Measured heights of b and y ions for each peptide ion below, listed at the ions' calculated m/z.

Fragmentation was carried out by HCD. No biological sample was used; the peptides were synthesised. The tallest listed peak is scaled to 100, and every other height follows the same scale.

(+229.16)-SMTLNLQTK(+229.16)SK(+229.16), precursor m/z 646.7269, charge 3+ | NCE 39
317.202	100.0 "b1"
376.276	56.0 "y1"
410.786	20.0 "y3^2"
448.243	52.0 "b2"
461.310	40.0 "y4^2"
463.308	88.0 "y2"
525.340	28.0 "y5^2"
549.290	88.0 "b3"
581.882	32.0 "y6^2"
638.903	40.0 "y7^2"
662.374	56.0 "b4"
695.445	24.0 "y8^2"
738.436	20.0 "b9^2"
745.969	28.0 "y9^2"
776.417	92.0 "b5"
781.952	12.0 "b10^2"
811.489	24.0 "y10^2"
820.566	20.0 "y3"
889.501	32.0 "b6"
921.613	32.0 "y4"
1017.560	16.0 "b7"
1049.672	16.0 "y5"
1118.608	12.0 "b8"
1162.756	4.0 "y6"
1276.799	8.0 "y7"

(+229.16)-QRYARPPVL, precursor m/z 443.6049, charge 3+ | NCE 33
132.102	83.3 "y1"
257.669	100.0 "b2^2"
339.200	16.7 "b3^2"
358.229	16.7 "b1"
374.719	50.0 "b4^2"
425.276	66.7 "y4"
452.769	33.3 "b5^2"
652.414	33.3 "y6"
815.477	50.0 "y7"

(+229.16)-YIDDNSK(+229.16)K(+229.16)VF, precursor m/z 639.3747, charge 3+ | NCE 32
166.086	1.0 "y1"
393.234	18.0 "b1"
490.339	4.0 "y4^2"
506.318	8.0 "b2"
533.855	8.0 "y5^2"
590.876	100.0 "y6^2"
621.345	45.0 "b3"
647.856	13.0 "b7^2"
648.390	77.0 "y7^2"
705.903	19.0 "y8^2"
736.371	64.0 "b4"
762.445	31.0 "y9^2"
850.414	5.0 "b5"

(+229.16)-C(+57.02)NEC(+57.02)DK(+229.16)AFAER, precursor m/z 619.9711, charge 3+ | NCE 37
175.119	100.0 "y1"
304.162	5.0 "y2"
375.199	8.0 "y3"
390.201	15.0 "b1"
475.785	96.0 "y6^2"
504.244	13.0 "b2"
522.267	9.0 "y4"
533.298	6.0 "y7^2"
593.304	11.0 "y5"
613.313	18.0 "y8^2"
633.305	49.0 "b6^2"
668.823	54.0 "b7^2"
677.835	8.0 "y9^2"
734.856	20.0 "y10^2"
742.357	41.0 "b8^2"
777.876	34.0 "b9^2"
793.317	3.0 "b4"
842.397	74.0 "b10^2"
908.344	56.0 "b5"
950.562	6.0 "y6"
1065.589	2.0 "y7"
1225.620	2.0 "y8"
1468.705	1.0 "y10"

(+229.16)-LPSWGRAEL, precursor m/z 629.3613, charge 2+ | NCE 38
132.102	3.0 "y1"
261.145	1.0 "y2"
332.182	1.0 "y3"
343.254	87.0 "b1"
440.307	2.0 "b2"
458.238	3.0 "y8^2"
463.774	20.0 "b6^2"
488.283	1.0 "y4"
527.339	14.0 "b3"
545.304	4.0 "y5"
563.814	16.0 "b8^2"
713.418	17.0 "b4"
731.383	4.0 "y6"
770.440	5.0 "b5"
818.416	6.0 "y7"
915.468	100.0 "y8"

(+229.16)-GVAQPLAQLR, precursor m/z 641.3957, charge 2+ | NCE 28
175.119	61.0 "y1"
287.192	19.0 "b1"
288.203	6.0 "y2"
386.260	54.0 "b2"
416.262	5.0 "y3"
457.297	33.0 "b3"
487.299	6.0 "y4"
498.303	4.0 "y9^2"
585.356	100.0 "b4"
697.436	61.0 "y6"
795.493	25.0 "b6"
825.494	21.0 "y7"
866.530	25.0 "b7"
896.531	45.0 "y8"
995.600	20.0 "y9"
1107.672	22.0 "b9"

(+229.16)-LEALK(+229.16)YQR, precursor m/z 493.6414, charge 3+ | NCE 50
175.119	76.0 "y1"
303.178	11.0 "y2"
343.254	40.0 "b1"
412.253	1.0 "y4^2"
466.241	13.0 "y3"
472.297	100.0 "b2"
504.314	2.0 "y6^2"
507.342	9.0 "b5^2"
543.334	65.0 "b3"
568.835	1.0 "y7^2"
656.418	22.0 "b4"
823.499	2.0 "y4"
936.583	1.0 "y5"
1007.620	2.0 "y6"
1136.662	2.0 "y7"

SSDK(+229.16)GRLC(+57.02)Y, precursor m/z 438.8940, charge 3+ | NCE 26
175.071	12.0 "b2"
182.081	19.0 "y1"
290.098	2.0 "b3"
324.182	2.0 "b4^2"
342.112	5.0 "y2"
430.743	19.0 "b6^2"
487.285	8.0 "b7^2"
513.292	34.0 "y6^2"
567.300	35.0 "b8^2"
570.805	100.0 "y7^2"
611.297	2.0 "y4"
614.321	49.0 "y8^2"
668.318	32.0 "y5"

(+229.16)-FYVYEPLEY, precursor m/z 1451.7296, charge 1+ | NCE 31
311.124	1.0 "y2"
377.239	31.0 "b1"
521.261	8.0 "y4"
540.302	74.0 "b2"
639.370	90.0 "b3"
802.434	70.0 "b4"
931.476	100.0 "b5"
1028.529	9.0 "b6"
1141.613	7.0 "b7"
1270.656	8.0 "b8"